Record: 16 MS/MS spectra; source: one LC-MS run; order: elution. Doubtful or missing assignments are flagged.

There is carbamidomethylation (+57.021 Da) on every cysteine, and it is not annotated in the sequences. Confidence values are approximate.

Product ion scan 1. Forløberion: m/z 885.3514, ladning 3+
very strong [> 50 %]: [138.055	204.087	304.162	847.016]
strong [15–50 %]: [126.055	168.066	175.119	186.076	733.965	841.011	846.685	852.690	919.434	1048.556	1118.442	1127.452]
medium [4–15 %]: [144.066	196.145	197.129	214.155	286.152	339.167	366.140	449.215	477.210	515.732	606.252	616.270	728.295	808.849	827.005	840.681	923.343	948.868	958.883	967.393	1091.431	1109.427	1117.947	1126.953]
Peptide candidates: {"QLDHESDDADREDEERS(+79.97)QDER": 0.85}
Order taken from the database: Q1-Q18
Matched peaks:
304.162	y2
1118.442	b18++
175.119	y1
1127.452	b19-H3PO4++ M+1
852.690	parent-H3PO4+++
214.155	a2
1109.427	b18-H2O++
339.167	b3-H2O
477.210	b4-NH3
1126.953	b19-H3PO4++
923.343	b8-NH3
616.270	y5-H3PO4
808.849	y13-H3PO4++
606.252	b5-NH3
967.393	y16-H3PO4++
286.152	y2-H2O
515.732	y8-H3PO4++

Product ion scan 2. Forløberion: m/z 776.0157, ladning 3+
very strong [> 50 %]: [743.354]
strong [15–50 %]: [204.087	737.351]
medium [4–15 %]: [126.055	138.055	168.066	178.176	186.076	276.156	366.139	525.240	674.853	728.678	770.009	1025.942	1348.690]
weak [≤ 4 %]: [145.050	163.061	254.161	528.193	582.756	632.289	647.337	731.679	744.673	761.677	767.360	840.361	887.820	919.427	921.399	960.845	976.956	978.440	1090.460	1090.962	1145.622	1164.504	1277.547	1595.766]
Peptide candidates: {"RPEAVQNTS(+79.97)VDASEDQKDEK": 0.55, "RPEAVQNT(+79.97)SVDASEDQKDEK": 0.30}
The fragments leave the site open.
Matched peaks for the first candidate:
743.354	parent-H3PO4+++
1025.942	b18++
770.009	parent-H2O+++
276.156	y2
525.240	y9++
1090.962	b19++ M+1
976.956	b18-H3PO4++
1164.504	y10
632.289	y11++
978.440	y8
582.756	y10++
254.161	b2
1277.547	b11
647.337	y5
1090.460	b19++

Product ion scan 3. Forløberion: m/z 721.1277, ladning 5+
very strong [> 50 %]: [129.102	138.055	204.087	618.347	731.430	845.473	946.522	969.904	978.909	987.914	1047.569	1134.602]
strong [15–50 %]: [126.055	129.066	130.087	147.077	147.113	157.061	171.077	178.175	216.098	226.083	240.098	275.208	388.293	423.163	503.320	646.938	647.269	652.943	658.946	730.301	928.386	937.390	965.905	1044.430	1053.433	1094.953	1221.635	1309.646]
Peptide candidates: {"EQHQHSDLDSN(+0.98)QTHSAGTMTSSSSTTNIDDLKK": 0.40, "EQHQ(+0.98)HSDLDSNQTHSAGTMTSSSSTTNIDDLKK": 0.25, "EQHQHSDLDSNQ(+0.98)THSAGTMTSSSSTTNIDDLKK": 0.20}
The fragments leave the site open.
Matched peaks for the first candidate:
978.909	b18-H2O++
946.522	y8
129.102	y1-H2O
845.473	y7
618.347	y5
987.914	b18++
1047.569	y9
731.430	y6
1134.602	y10
423.163	b7-NH3++
503.320	y4
129.066	int AG
1044.430	b19-H2O++
937.390	b17++
275.208	y2
388.293	y3
1221.635	y11
147.113	y1
1053.433	b19++
928.386	b17-H2O++
216.098	int TN
658.946	b18+++
130.087	y1-NH3
1094.953	b20-H2O++
240.098	b2-H2O

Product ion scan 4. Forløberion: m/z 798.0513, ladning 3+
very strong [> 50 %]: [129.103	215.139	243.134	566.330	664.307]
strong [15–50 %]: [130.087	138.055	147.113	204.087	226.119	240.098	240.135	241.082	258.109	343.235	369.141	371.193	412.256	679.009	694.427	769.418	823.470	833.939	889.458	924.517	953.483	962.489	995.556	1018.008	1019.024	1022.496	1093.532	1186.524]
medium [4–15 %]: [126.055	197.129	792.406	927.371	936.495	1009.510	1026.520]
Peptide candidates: {"LEQEQEGEKDIATEKPGS(+79.97)PVK": 0.99}
Order taken from the database: L1-E2, E4-D10, T13-E14, P16-S18, P19-V20
Matched peaks:
129.103	y1-H2O
215.139	a2
566.330	y6-H3PO4
664.307	y6
243.134	b2
343.235	y3
995.556	y10-H3PO4
258.109	int EQ
147.113	y1
962.489	y18-H3PO4++
924.517	y9-H3PO4
240.098	int EQ-H2O
412.256	y4-H3PO4
1186.524	b10
371.193	b3
130.087	y1-NH3
1022.496	y9
694.427	y7-H3PO4
1093.532	y10
769.418	y15-H3PO4++
823.470	y8-H3PO4
833.939	y16-H3PO4++
792.406	y7
197.129	int PV
1026.520	y19-H3PO4++

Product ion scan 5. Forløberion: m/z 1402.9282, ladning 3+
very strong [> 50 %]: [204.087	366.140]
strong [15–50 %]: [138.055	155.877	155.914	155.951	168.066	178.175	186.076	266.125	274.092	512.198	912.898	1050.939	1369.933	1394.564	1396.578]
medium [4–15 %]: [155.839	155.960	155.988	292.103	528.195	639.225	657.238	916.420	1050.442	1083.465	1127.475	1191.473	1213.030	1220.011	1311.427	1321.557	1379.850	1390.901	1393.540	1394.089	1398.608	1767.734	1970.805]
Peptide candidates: {"HQPGQESTQQSDVTEDGESPEDPSGTEGQLS(+79.97)EEEKPEK isolated at M+1": 0.35, "HQPGQESTQQSDVTEDGESPEDPSGT(+79.97)EGQLSEEEKPEK isolated at M+1": 0.10, "HQPGQESTQQSDVTEDGESPEDPS(+79.97)GTEGQLSEEEKPEK isolated at M+1": 0.10}
The fragments leave the site open.
Matched peaks for the first candidate:
912.898	b17++
1369.933	parent-H3PO4+++
1396.578	parent-H2O+++
266.125	b2
1220.011	y22++
1083.465	y19++
1767.734	b16
1191.473	b22++
1970.805	y36++

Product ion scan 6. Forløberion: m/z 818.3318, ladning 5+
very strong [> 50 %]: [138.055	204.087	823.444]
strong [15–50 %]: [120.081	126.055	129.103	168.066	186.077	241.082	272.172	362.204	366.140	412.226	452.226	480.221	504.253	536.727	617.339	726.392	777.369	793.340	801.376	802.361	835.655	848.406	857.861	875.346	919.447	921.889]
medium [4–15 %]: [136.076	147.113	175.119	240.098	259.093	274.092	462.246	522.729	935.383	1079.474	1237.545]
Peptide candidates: {"AAEAHPQDDHVEEECFHDCSAS(+79.97)FEEEQPGAHVAGSK": 0.30, "AAEAHPQDDHVEEECFHDCS(+79.97)ASFEEEQPGAHVAGSK": 0.30}
The fragments leave the site open.
Matched peaks for the first candidate:
823.444	y9
412.226	y9++
480.221	b5
129.103	y1-H2O
452.226	a5
120.081	imm. F
536.727	b10++
726.392	y8
362.204	y4
147.113	y1
462.246	int PGAHV
935.383	b9

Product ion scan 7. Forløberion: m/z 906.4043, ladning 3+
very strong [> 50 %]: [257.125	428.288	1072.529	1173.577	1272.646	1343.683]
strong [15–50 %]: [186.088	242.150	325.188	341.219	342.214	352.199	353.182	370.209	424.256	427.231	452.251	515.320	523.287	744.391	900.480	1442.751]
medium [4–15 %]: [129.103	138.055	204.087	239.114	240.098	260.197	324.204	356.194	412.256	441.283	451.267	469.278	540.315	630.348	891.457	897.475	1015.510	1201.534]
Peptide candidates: {"S(+79.97)DISERPSVDDVESETGSTGALETR": 0.15, "SDISERPSVDDVES(+79.97)ETGSTGALETR": 0.10, "SDISERPSVDDVESET(+79.97)GSTGALETR": 0.05, "SDIS(+79.97)ERPSVDDVESETGSTGALETR": 0.05}
The fragments leave the site open.
Matched peaks for the first candidate:
891.457	y9

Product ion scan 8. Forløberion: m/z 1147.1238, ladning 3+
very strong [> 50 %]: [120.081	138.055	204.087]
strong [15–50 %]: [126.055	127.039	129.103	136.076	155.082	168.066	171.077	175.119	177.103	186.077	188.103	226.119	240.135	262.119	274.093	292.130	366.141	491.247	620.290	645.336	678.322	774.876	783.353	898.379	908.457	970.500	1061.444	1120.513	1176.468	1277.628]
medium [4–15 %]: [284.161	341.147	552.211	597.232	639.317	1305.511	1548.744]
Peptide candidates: {"GDFNYAYQKPENAAGS(+79.97)PDEEDYDYESQEK": 0.85, "GDFNYAY(+79.97)QKPENAAGSPDEEDYDYESQEK": 0.05}
The fragments leave the site open.
Order taken from the database: G1-Y5, A6-E19, S26-K29
Matched peaks for the first candidate:
120.081	imm. F
491.247	y4
783.353	y6
136.076	imm. Y
1061.444	y8
129.103	y1-H2O
898.379	y7
1176.468	y9
620.290	y5
292.130	a3
597.232	b5
1305.511	y10
341.147	int PEN

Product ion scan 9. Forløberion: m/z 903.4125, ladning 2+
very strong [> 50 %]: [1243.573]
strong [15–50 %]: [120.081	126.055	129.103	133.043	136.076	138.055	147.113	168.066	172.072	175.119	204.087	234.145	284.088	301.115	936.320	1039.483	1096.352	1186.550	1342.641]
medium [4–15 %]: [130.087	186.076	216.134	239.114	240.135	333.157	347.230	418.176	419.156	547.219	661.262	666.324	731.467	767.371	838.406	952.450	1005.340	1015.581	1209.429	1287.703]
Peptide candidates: {"GNEYVGFSNATFQSER": 0.99}
Order taken from the database: G1-N2, F12-E15
Matched peaks:
1243.573	y11
1039.483	y9
301.115	b3
1342.641	y12
120.081	imm. F
172.072	b2
1186.550	y10
175.119	y1
136.076	imm. Y
284.088	b3-NH3
952.450	y8
767.371	y6
666.324	y5
838.406	y7

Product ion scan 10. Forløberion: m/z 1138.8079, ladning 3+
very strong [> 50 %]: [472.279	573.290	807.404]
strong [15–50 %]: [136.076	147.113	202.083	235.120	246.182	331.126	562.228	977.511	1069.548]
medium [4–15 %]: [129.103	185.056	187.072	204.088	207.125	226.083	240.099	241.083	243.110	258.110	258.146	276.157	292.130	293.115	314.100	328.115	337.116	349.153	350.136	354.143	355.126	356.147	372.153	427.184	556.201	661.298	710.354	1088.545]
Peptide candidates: {"GSAESPDEGITTTEGEGECEQT(+79.97)PEELEPVEK": 0.25, "GSAES(+79.97)PDEGITTTEGEGECEQTPEELEPVEK": 0.25}
The fragments leave the site open.
Matched peaks for the first candidate:
472.279	y4
1069.548	y9
147.113	y1
276.157	y2
129.103	y1-H2O
258.146	y2-H2O

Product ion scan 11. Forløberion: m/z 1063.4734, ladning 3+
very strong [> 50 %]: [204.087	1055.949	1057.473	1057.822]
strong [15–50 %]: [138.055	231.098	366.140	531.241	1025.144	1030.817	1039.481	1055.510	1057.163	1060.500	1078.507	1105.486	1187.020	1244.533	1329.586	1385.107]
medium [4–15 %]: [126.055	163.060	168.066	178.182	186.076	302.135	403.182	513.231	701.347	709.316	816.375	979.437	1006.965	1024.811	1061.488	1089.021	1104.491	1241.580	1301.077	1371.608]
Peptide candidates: {"TEATQGLDYVPSAGTIS(+79.97)PTSS(+79.97)LEEDKGFK": 0.35, "TEATQGLDYVPSAGTIS(+79.97)PTS(+79.97)SLEEDKGFK": 0.25, "TEATQGLDYVPSAGTIS(+79.97)PT(+79.97)SSLEEDKGFK": 0.10}
The fragments leave the site open.
Matched peaks for the first candidate:
1055.949	y19++
1057.473	parent-H2O+++
1329.586	y24++
1078.507	b10
1244.533	y22++
1030.817	parent-H3PO4+++
1060.500	b10-H2O
1105.486	y20++
1187.020	y21++
531.241	b5
231.098	b2
1385.107	y25-NH3++
701.347	b7
1006.965	y19-H3PO4++
403.182	b4
302.135	b3
979.437	b9
1061.488	b10-NH3
816.375	b8
709.316	y12++
1301.077	y23++
513.231	b5-H2O

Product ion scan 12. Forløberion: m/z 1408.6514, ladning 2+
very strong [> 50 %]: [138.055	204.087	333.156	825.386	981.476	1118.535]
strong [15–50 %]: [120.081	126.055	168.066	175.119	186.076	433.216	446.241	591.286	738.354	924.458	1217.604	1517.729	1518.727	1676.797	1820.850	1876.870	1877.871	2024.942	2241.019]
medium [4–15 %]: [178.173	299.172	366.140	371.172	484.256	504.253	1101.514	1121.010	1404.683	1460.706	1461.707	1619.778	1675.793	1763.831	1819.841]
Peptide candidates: {"FGQLMSEFGGSGTGGWVHGVSFSASGNR": 0.99}
Order taken from the database: F1-Q3, M5-F8, G10-S11, G12-T13, G15-W16, S25-N27
Matched peaks:
981.476	y10
1118.535	y11
825.386	y8
333.156	b3
1877.871	y20 M+1
1217.604	y12
591.286	y6
1518.727	y15 M+1
1676.797	y17 M+1
175.119	y1
1876.870	y20
1820.850	y19 M+1
433.216	y4
1517.729	y15
738.354	y7
120.081	imm. F
924.458	y9
446.241	b4
504.253	y5
1461.707	y14 M+1
1101.514	y11-NH3
299.172	int GQL
1675.793	y17
1460.706	y14
1819.841	y19

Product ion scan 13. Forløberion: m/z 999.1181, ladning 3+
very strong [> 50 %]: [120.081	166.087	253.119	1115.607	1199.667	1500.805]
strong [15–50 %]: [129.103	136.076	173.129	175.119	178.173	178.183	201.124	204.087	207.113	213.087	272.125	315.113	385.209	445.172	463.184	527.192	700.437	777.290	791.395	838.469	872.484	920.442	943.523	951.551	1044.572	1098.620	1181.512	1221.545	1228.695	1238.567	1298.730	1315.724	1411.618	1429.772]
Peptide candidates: {"GFSKEELETCMVNQSPGCPDYSILSF": 0.60}
Matched peaks:
253.119	y2
166.087	y1
120.081	imm. F
136.076	imm. Y
315.113	int PGC
527.192	int PGCPD
920.442	b8
1181.512	b10
791.395	b7
1411.618	b12
463.184	int PDYS

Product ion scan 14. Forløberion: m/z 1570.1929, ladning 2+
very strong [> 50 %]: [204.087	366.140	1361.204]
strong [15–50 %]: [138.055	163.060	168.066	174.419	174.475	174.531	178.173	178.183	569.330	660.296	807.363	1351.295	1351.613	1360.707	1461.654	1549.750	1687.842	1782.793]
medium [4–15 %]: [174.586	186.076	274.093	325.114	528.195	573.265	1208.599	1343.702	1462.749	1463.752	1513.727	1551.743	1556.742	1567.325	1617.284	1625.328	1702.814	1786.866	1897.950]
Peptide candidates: {"TYAQSQGWWTGDDEFNFAQVFSPADDR isolated at M+1": 0.60}
Matched peaks:
807.363	y7
660.296	y6
573.265	y5
1513.727	y13

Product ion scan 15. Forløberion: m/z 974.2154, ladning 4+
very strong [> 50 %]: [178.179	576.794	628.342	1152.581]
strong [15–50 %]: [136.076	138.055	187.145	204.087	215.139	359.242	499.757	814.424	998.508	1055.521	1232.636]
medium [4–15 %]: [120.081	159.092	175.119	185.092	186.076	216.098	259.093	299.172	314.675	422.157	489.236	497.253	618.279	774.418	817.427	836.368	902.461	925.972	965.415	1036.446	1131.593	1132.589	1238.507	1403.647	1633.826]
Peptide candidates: {"TLYEEAEEASDISQQVANLAIS(+79.97)PTTPGPSWPGDALR": 0.80, "TLYEEAEEASDISQQVANLAISPTT(+79.97)PGPSWPGDALR": 0.05}
The fragments leave the site open.
Matched peaks for the first candidate:
1152.581	y11
628.342	y6
576.794	y11++
136.076	imm. Y
814.424	y7
187.145	a2
1055.521	y10
998.508	y9
499.757	y9++
215.139	b2
359.242	y3
159.092	imm. W
965.415	b8
817.427	y16-H3PO4++
175.119	y1
836.368	b7
299.172	int QVA
1036.446	b9
1238.507	b11
216.098	int SQ
422.157	int YEE
1633.826	y16-H3PO4
618.279	b5-H2O
314.675	y6++
489.236	b4-H2O
259.093	int EE
185.092	int PS

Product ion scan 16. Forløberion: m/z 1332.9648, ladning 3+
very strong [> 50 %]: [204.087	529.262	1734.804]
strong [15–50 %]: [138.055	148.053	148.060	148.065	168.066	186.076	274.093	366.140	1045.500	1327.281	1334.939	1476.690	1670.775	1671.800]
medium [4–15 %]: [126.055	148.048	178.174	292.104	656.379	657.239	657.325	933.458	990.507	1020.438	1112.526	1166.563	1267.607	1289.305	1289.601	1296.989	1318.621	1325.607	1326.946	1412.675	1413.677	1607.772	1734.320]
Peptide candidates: {"KEPEERPTFEYLQ(+0.98)AFLEDYFTSTEPQYQPGENL": 0.40}
Matched peaks:
1734.804	b28++
529.262	y5
1476.690	b24++
1327.281	parent-NH3+++
1670.775	b27++
1045.500	y9
1267.607	b20++
1112.526	b18++
990.507	b16++
1326.946	parent-H2O+++
657.325	y6

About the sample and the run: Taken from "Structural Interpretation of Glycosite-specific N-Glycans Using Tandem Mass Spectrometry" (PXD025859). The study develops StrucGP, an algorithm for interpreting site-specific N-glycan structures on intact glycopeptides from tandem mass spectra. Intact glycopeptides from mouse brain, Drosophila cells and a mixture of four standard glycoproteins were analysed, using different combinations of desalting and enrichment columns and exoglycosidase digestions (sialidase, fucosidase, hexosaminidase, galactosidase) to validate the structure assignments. Conditions of this sample: organism: Mus musculus; material: brain; treatment: untreated; extract: MAX glycopeptide enrichment. The digest was prepared with trypsin. The mass spectrometer used was Orbitrap Fusion Lumos, with HCD as the fragmentation method.